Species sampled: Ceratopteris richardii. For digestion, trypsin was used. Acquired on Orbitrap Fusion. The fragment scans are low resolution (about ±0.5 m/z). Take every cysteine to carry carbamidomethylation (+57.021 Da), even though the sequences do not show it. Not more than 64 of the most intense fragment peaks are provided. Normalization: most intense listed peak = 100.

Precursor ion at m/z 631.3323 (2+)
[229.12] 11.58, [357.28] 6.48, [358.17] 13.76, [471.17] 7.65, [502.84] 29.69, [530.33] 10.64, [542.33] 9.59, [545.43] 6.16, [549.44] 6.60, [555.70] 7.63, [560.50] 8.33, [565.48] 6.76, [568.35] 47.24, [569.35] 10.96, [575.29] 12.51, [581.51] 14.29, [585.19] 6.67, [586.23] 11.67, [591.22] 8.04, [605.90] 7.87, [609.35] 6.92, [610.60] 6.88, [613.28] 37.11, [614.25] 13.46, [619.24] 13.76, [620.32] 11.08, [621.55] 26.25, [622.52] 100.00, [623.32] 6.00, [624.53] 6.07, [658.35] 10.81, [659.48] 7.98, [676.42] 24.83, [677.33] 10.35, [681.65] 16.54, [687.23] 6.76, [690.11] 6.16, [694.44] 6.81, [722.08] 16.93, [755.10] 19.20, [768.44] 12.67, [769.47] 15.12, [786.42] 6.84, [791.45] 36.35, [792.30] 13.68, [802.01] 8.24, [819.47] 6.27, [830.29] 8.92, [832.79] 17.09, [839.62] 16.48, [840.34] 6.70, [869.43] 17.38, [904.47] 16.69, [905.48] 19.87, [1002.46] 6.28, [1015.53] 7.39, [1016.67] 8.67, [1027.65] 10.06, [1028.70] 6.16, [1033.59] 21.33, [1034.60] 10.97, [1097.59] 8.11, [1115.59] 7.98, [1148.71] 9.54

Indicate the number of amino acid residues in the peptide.
It has 11 residues.

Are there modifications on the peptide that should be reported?
No, nothing to report.

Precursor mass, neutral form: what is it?
A neutral mass of 1260.650 Da follows from (m/z − 1.00728) × 2.

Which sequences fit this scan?
IDELDTSDLIK
How sure: 0.99

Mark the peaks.
  575.29 y5
  676.42 y6
  791.45 y7
  904.47 y8
  1033.59 y9
  1148.71 y10
  229.12 b2
  358.17 b3
  471.17 b4
  586.23 b5
  687.23 b6
  1002.46 b9
  1115.59 b10
  658.35 y6-H2O
  1015.53 y9-H2O
  568.35 b5-H2O
  1097.59 b10-H2O
  622.52 p-H2O(2+)
  569.35 b5-H2O iso1
  677.33 y6 iso1
  792.30 y7 iso1
  1034.60 y9 iso1